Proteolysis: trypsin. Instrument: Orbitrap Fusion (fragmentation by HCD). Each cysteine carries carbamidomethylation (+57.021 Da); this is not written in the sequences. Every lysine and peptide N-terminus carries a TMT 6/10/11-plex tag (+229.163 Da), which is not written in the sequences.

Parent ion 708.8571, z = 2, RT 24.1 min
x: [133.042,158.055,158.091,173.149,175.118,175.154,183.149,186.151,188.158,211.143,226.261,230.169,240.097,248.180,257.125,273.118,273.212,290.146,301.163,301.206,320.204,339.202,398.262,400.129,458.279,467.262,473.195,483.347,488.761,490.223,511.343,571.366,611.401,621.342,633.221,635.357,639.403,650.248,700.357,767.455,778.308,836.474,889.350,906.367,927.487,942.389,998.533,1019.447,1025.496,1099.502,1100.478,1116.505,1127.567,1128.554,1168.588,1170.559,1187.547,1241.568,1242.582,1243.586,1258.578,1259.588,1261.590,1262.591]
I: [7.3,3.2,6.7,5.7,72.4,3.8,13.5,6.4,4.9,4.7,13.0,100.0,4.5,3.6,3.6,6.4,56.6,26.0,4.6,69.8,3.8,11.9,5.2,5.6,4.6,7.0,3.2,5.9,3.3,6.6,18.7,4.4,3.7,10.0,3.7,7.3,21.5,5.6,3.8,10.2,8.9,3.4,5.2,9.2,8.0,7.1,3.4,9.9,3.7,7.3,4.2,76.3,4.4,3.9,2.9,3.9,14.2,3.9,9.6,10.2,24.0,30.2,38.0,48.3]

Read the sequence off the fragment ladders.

A neutral mass of 1415.700 Da follows from the precursor at m/z 708.8571 with charge 2+.

y ions, from the C-terminus, starting at water plus a proton (19.018):
y1 175.118: +156.100 = R
y2 290.146: +115.028 = D
y4 490.223: +200.077 = a gap (could be A + E, in either order)
y5 650.248: +160.025 = C(+57.02)
y6 778.308: +128.060 = Q
y7 906.367: +128.059 = Q
y8 1019.447: +113.080 = L/I
y9 1116.505: +97.058 = P
How far from the last y ion to MH+? 300.20 = A with the terminal +229.16

Stepping through the b ions from the N-terminus, beginning from a proton (1.007):
b1 301.206: +300.199 = A with the terminal +229.16
b2 398.262: +97.056 = P
b3 511.343: +113.081 = L/I
b4 639.403: +128.060 = Q
b5 767.455: +128.052 = Q
b6 927.487: +160.032 = C(+57.02)
b7 998.533: +71.046 = A
b8 1127.567: +129.034 = E
b9 1242.582: +115.015 = D
Delta (MH+ - H2O - last b): 156.11 = R

The spectrum matches APLQQCAEDR, whose calculated mass is 1415.703 Da. The ladders do not distinguish L from I.

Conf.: 0.99
Annotated peaks:
mz,ion
133.042,Imm-C(cam)
158.091,y1-17
175.118,y1
183.149,PL-28 internal
211.143,PL internal
230.169,tag ion
257.125,QQ internal
273.118,y2-17
273.212,a1
290.146,y2
301.206,b1
339.202,PLQ internal
398.262,b2
467.262,PLQQ internal
473.195,y4-17
483.347,a3
490.223,y4
511.343,b3
611.401,a4
633.221,y5-17
639.403,b4
650.248,y5
700.357,parent-17(2+)
767.455,b5
778.308,y6
889.350,y7-17
906.367,y7
927.487,b6
998.533,b7
1019.447,y8
1116.505,y9
1127.567,b8
1242.582,b9
1243.586,b9+i